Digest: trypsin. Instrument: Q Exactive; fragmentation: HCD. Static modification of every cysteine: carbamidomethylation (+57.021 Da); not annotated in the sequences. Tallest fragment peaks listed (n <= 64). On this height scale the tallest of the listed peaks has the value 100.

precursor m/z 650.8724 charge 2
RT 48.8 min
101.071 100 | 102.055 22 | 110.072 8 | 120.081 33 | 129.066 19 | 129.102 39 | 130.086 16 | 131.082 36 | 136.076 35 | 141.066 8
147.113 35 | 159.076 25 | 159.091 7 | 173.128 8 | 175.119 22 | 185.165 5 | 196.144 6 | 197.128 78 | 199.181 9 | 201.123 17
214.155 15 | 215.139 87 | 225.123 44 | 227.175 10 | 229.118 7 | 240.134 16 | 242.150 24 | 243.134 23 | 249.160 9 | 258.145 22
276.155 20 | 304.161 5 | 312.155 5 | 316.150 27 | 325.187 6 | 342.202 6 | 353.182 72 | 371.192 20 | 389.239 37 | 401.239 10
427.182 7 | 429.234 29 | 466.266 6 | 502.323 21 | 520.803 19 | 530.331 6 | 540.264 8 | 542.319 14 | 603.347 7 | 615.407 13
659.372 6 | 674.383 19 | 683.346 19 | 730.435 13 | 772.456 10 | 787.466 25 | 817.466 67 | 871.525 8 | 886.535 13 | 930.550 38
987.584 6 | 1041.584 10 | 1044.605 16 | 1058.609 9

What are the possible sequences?
ELQISDIILEK - 0.99

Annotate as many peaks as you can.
[(147.113, "y1"), (276.155, "y2"), (389.239, "y3"), (502.323, "y4"), (615.407, "y5"), (730.435, "y6"), (817.466, "y7"), (930.550, "y8"), (1058.609, "y9"), (243.134, "b2"), (371.192, "b3"), (129.102, "y1-H2O"), (130.086, "y1-NH3"), (258.145, "y2-H2O"), (1041.584, "y9-NH3"), (520.803, "y9-H2O(2+)"), (225.123, "b2-H2O"), (353.182, "b3-H2O"), (466.266, "b4-H2O"), (102.055, "a1"), (215.139, "a2"), (173.128, "int(IS-CO)"), (199.181, "int(II-CO)"), (201.123, "int(IS)"), (214.155, "int(LQ-CO)"), (227.175, "int(II)"), (229.118, "int(DI)"), (242.150, "int(LQ)"), (316.150, "int(ISD)"), (342.202, "int(DII)"), (429.234, "int(ISDI)"), (101.071, "imm. Q")]
Another precursor seems to contribute: GTVGTVIASLVER [z=2] - b2 159.076, y1 175.119, y2 304.161, y5 603.347, y6 674.383, y7 787.466, y8 886.535, y9 987.584, y10 1044.605